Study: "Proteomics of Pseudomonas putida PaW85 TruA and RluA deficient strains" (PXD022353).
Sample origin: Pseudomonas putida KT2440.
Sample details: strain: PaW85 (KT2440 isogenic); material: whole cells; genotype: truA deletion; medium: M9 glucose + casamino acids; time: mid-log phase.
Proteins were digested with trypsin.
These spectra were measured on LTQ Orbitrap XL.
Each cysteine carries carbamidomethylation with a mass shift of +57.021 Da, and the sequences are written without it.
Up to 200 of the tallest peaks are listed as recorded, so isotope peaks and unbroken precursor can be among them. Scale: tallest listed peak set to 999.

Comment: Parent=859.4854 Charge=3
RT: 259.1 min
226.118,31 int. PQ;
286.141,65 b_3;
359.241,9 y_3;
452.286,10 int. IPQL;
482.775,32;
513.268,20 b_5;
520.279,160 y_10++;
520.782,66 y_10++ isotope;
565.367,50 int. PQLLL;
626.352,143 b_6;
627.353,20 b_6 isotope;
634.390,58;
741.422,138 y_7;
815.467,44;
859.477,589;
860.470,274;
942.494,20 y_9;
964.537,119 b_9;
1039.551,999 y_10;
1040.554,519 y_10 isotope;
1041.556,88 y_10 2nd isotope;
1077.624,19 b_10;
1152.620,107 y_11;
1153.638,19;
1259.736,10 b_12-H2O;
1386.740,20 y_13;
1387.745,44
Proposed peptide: VADLNIPQLLLSFIPSNPIGDLAR (90%)
Modified residues: none | Chemical formula: C118H194N30O34 | Theoretical neutral mass: 2575.4374 Da | Error: -1.2 ppm | Share of listed intensity explained: 71% | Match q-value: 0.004 | Observed mass: 2575.434 Da